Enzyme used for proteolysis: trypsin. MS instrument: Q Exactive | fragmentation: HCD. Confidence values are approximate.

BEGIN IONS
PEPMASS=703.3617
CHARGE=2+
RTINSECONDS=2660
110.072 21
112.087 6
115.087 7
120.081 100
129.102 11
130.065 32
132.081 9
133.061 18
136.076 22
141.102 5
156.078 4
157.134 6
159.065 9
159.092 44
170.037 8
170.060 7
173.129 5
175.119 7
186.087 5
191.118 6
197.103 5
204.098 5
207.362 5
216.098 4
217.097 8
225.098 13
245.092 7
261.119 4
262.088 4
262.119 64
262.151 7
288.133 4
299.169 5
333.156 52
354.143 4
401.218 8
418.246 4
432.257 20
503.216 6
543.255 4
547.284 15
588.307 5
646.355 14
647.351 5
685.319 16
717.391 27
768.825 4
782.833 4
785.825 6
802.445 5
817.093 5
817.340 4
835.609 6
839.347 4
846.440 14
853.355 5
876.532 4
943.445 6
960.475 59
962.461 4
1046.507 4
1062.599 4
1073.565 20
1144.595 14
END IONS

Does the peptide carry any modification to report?
None to report.

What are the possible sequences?
FNAINEAVDAVSR
Estimated confidence: 0.99
Other contenders: none found

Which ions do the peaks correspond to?
175.119 -> y1+; 262.151 -> y2+; 432.257 -> y4+; 547.284 -> y5+; 646.355 -> y6+; 717.391 -> y7+; 846.440 -> y8+; 960.475 -> y9+; 1073.565 -> y10+; 1144.595 -> y11+; 262.119 -> b2+; 333.156 -> b3+; 943.445 -> y9-NH3+; 245.092 -> b2-NH3+; 543.255 -> b5-NH3+; 186.087 -> int(NA); 299.169 -> int(NAI); 112.087 -> immonium R-NH3; 120.081 -> immonium F

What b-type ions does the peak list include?
b2 and b3.

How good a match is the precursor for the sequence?
Since the calculated m/z is 703.3571, the error works out to +6.5 ppm.